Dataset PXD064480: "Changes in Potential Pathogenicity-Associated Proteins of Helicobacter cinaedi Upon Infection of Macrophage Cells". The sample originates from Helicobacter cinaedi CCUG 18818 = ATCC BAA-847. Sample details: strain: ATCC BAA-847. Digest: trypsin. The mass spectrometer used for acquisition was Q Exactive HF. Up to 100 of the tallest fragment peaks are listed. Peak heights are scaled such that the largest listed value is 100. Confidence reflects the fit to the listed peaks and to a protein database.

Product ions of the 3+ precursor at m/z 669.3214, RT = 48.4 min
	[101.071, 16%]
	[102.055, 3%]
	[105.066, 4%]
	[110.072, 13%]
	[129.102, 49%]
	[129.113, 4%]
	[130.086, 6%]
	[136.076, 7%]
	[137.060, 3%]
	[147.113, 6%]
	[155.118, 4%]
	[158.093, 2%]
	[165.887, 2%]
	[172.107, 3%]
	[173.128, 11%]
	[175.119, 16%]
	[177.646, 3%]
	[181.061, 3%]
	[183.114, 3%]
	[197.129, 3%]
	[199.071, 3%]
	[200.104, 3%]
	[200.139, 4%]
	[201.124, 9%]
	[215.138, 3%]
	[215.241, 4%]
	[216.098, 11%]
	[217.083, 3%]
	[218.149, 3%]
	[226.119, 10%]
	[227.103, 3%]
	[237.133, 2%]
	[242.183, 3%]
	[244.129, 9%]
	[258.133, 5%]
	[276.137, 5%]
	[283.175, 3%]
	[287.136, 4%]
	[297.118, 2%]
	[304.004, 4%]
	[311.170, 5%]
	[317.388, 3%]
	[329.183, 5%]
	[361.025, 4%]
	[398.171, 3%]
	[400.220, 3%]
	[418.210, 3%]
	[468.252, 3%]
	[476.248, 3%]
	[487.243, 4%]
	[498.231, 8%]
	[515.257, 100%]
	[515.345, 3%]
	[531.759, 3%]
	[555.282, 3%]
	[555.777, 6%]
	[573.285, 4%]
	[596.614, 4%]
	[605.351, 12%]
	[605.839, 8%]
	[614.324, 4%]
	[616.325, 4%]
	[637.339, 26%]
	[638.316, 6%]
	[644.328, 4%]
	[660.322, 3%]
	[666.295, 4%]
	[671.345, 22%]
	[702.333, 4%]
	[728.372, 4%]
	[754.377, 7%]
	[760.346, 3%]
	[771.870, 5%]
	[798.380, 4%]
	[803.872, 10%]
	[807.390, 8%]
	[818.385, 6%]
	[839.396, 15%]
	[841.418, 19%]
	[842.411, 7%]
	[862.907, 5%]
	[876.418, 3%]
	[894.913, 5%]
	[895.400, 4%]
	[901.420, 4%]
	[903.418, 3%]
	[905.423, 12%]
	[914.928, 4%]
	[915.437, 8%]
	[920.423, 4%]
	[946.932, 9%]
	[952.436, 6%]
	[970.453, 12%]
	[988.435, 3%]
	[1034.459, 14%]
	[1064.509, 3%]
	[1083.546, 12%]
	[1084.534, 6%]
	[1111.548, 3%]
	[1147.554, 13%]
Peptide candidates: {"ISQASEDKLESM(+15.99)GVPQDR": "99%"}
Mods: oxidation on M12 | Mass error: +0.1 ppm | Share of listed intensity explained: 58% | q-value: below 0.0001 | Protein match: Exopolyphosphatase (ppx, A0AAI8QG52) | Protein positions: 241-258 | Taxon: Helicobacter cinaedi | Measured neutral mass: 2004.942 Da
Identified fragments: [(515.257, "y4+"), (671.345, "y6+"), (841.418, "b8-H2O+"), (175.119, "y1+"), (101.071, "imm. Q"), (839.396, "y15++"), (1034.459, "y9+"), (1147.554, "y10+"), (905.423, "y8+"), (1083.546, "b10-H2O+"), (970.453, "y9-CH4SO+"), (216.098, "internal-SQ"), (173.128, "a2+"), (803.872, "y14++"), (226.119, "internal-PQ"), (244.129, "internal-DK"), (201.124, "b2+"), (946.932, "y17++"), (807.390, "y15-CH4SO++"), (498.231, "y4-NH3+"), (638.316, "y11++"), (1084.534, "b10-NH3+"), (818.385, "y7+"), (771.870, "y14-CH4SO++"), (894.913, "y16-NH3++"), (329.183, "b3+"), (311.170, "b3-H2O+"), (258.133, "y4++"), (129.113, "imm. R"), (614.324, "y5+"), (287.136, "internal-SQA"), (487.243, "b5+"), (217.083, "internal-SE"), (183.114, "b2-H2O+"), (903.418, "y16++"), (400.220, "b4+"), (199.071, "internal-SE-H2O"), (197.129, "internal-VP"), (760.346, "y13++"), (200.104, "internal-QA"), (418.210, "y3+"), (172.107, "internal-QA-CO"), (102.055, "imm. E"), (158.093, "y1-NH3+")]